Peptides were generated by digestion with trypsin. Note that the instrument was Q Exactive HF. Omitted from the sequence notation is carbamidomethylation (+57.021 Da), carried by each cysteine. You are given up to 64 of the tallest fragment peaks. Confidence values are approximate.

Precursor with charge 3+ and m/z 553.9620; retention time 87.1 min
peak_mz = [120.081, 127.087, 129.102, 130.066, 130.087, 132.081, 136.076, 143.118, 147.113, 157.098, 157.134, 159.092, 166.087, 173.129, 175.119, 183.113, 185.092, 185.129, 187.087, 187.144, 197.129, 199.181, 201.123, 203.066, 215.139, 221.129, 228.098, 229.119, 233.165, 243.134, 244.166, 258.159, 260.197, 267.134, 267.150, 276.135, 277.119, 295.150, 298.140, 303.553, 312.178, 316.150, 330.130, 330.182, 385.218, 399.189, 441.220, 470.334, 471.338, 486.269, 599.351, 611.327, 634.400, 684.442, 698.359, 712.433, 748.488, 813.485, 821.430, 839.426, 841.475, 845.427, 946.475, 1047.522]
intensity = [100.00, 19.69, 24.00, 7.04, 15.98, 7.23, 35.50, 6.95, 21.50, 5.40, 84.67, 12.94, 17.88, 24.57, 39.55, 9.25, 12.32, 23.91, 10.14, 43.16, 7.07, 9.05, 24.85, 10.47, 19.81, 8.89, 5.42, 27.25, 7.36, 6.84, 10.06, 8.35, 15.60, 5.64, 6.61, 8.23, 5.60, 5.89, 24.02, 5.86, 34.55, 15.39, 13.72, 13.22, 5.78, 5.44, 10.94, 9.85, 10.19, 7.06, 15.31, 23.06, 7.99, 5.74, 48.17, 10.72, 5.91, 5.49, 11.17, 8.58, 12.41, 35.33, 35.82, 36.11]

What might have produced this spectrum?
AIIDSLTTFSGIEHR
ID confidence: near certain, 99%
Runners-up: n/a

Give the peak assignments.
y1 = 175.119, y2 = 312.178, y3 = 441.220, y5 = 611.327, y6 = 698.359, y7 = 845.427, y8 = 946.475, y9 = 1047.522, b2 = 185.129, y2-NH3 = 295.150, a2 = 157.134, int SL-CO = 173.129, int SL-H2O = 183.113, int LT-CO = 187.144, int LT-H2O = 197.129, int SL = 201.123, int DS = 203.066, int LT = 215.139, int ID = 229.119, int IE = 243.134, int IDS-H2O = 298.140, int IDS = 316.150, F immonium = 120.081

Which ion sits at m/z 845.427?
Ion: y7. m/z: 845.427. Corresponds to the last 7 residues (FSGIEHR), charge 1+.